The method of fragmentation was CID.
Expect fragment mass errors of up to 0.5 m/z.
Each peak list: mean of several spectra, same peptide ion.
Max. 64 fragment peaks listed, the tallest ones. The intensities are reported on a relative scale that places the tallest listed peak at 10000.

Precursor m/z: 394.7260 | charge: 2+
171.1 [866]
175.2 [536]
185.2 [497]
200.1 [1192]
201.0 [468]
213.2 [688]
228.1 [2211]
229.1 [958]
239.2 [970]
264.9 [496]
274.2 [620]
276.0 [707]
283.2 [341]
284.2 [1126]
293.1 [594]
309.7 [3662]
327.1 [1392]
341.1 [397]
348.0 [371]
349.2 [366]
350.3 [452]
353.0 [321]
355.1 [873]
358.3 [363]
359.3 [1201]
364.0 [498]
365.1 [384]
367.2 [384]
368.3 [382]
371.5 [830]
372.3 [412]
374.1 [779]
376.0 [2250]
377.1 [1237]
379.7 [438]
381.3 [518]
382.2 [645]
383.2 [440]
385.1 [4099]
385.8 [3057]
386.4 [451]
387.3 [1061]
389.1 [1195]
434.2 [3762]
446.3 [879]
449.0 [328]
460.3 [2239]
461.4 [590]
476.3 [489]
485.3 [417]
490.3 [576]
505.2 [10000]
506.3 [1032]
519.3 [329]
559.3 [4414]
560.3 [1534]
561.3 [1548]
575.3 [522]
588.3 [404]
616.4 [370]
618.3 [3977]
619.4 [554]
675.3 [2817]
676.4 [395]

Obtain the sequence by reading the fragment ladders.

For precursor m/z 394.7260 and charge 2+: neutral mass 787.437 Da.

y ions in order from the C-terminus, measured from water plus a proton (19.018):
y1 175.2: +156.2 = R
y2 274.2: +99.0 = V
y 434.2: +160.0 = possibly C + G (order not shown)
y 505.2: +71.0 = A
y 618.3: +113.1 = L/I
y 675.3: +57.0 = G
Between the last y ion and the whole peptide (MH+): 113.1 = L/I

The b series is read from the N-terminus and starts from a proton (1.007):
b2 171.1: +170.1 = possibly A + V, or G + L/I (order not shown)
b3 284.2: +113.1 = L/I
b4 355.1: +70.9 = A
From the final b ion to the whole peptide (MH+ minus water): 415.3 = a gap of unknown composition

Reading, N- to C-terminus: LGLA(160.0 Da)VR (unresolved stretches are given as masses). Any L could be I.

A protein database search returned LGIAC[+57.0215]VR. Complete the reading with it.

C[+57.0215] accounts for the 160.0 gap (calc. 160.031).
Calculated mass 787.437 Da; observed 787.437 Da.

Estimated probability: 0.99
Peak assignments:
- 175.2: y(1)
- 274.2: y(2)
- 434.2: y(3)
- 505.2: y(4)
- 618.3: y(5)
- 309.7: y(5)²⁺
- 675.3: y(6)
- 171.1: b(2)
- 284.2: b(3)
- 355.1: b(4)
- 385.8: precursor-H2O²⁺
- 506.3: y(4) 13C
- 619.4: y(5) 13C
- 676.4: y(6) 13C